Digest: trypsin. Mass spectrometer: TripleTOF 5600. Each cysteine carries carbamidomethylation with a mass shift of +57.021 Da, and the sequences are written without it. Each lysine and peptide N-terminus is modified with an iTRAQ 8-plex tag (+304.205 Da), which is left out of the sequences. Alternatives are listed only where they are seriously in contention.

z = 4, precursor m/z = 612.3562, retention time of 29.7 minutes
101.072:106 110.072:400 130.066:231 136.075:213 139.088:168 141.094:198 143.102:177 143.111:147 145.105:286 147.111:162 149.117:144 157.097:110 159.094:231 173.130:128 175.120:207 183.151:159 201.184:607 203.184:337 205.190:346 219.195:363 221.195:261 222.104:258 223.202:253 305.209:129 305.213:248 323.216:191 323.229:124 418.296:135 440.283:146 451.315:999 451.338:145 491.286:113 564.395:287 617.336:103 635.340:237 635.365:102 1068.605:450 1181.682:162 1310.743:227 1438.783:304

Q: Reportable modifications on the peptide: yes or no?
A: None to report.

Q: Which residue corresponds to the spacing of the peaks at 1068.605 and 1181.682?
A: The gap comes to 113.077. The residue that fits is leucine or isoleucine (L/I), residue mass 113.084.

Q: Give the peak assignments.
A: 451.315: y1; 564.395: y2; 1068.605: b4; 1181.682: b5; 1310.743: b6; 1438.783: b7; 305.209: intact tag

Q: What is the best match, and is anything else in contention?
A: TKDDLEQLTTEIK (firm, 99%)

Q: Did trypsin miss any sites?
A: 1 left uncut: after K2.

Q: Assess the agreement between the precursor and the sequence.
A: Error -5.6 ppm vs. calculated m/z 612.3596.

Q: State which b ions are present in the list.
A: b4, b5, b6 and b7.